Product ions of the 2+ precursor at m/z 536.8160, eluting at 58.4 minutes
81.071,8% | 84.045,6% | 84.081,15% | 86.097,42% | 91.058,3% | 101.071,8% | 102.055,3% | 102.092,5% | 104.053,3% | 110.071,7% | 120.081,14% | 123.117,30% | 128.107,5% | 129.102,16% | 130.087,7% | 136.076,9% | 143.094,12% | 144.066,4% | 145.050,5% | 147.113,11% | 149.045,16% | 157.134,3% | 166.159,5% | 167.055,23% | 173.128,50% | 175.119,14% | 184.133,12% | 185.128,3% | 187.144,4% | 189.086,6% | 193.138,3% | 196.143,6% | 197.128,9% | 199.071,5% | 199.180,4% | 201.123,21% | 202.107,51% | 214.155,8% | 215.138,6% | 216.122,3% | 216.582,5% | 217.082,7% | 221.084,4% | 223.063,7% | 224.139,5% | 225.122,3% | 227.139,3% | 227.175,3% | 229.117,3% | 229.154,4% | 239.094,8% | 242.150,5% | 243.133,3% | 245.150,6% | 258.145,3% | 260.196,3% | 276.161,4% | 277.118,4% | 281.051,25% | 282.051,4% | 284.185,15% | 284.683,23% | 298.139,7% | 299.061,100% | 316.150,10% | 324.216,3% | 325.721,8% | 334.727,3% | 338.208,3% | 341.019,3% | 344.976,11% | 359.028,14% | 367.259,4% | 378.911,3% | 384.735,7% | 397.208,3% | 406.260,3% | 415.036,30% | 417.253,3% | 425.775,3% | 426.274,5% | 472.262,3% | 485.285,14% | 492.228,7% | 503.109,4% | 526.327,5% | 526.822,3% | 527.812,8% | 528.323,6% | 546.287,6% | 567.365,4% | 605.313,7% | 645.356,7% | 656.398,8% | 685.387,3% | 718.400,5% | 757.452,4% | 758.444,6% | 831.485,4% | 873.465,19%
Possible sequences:
  QLLLLSEEK | high
Monoisotopic mass: 1071.6176 Da | Explained intensity: 17% | Protein: Protein Hook homolog 2 (Hook2, Q7TMK6) | Location: 200-208 | Species: Mus musculus
Matched peaks:
ion	m/z
y1	147.113
y4	492.228
y5	605.313
y6	718.400
y7	831.485
b2	242.150
y1-H2O	129.102
y1-NH3	130.087
y2-H2O	258.145
b2-H2O	224.139
b2-NH3	225.122
b3-NH3	338.208
a1	101.071
a2	214.155
prec-H2O++	527.812
imm E-H2O	84.045
imm K-NH3	84.081
imm L/I	86.097
imm E	102.055
Another precursor seems to contribute: TVDLVELER, 2+, precursor 537.30. Ions: y1 175.119, b2 201.123, b3 316.150, y4 546.287, y5 645.356, y6 758.444, y7 873.465

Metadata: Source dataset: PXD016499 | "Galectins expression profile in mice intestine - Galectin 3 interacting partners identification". Sample: Mus musculus. Experimental condition: strain: C57BL/6; material: jejunum enterocytes. The peptides come from proteins digested with trypsin. Fragmentation used: HCD.